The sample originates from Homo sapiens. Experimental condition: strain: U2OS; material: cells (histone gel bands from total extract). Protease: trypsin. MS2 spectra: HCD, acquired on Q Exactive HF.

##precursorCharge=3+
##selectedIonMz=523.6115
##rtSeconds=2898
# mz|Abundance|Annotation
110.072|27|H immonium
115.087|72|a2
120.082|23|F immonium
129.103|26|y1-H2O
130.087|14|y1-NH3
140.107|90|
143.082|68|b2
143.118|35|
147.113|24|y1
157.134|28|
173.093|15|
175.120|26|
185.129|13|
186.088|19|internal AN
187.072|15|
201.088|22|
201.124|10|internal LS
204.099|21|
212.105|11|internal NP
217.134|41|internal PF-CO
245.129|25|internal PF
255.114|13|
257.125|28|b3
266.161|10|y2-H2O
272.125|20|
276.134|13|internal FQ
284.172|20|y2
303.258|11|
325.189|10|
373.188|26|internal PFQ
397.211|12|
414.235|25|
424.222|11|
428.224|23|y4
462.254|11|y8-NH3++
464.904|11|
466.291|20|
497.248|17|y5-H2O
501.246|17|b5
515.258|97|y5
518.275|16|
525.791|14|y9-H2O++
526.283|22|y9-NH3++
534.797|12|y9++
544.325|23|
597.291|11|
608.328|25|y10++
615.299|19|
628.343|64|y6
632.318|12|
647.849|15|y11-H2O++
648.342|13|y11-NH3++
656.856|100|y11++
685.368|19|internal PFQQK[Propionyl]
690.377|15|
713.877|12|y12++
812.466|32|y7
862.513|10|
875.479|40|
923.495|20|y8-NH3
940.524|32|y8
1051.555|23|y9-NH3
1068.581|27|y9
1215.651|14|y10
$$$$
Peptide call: AANPFQQK[Propionyl]LSGSHK
Confidence: 0.90
Formula: C69H109N21O21; Theoretical neutral mass: 1567.8107 Da; Bond coverage: 11 of 13; Species: Homo sapiens; Observed mass: 1567.813 Da; Order taken from the database: G11-S12